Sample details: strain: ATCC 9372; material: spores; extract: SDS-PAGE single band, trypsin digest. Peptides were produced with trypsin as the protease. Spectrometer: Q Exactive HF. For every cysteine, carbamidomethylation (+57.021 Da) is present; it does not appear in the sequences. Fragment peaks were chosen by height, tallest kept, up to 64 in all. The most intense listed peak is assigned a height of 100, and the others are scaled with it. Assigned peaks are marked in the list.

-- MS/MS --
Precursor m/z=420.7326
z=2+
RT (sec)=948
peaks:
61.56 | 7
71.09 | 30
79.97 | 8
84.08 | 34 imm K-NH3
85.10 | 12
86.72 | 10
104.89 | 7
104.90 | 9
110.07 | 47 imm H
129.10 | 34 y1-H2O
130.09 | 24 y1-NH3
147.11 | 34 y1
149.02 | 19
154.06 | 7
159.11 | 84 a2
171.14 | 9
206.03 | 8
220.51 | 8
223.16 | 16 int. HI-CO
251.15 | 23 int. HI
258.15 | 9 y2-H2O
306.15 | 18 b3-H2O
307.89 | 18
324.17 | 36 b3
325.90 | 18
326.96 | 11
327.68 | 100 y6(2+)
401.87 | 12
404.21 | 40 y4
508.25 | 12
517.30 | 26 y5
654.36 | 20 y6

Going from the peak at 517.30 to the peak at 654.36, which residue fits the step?
A gap of 137.06 fits histidine (H), residue mass 137.06.

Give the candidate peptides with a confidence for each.
SVHIGAEK - 99%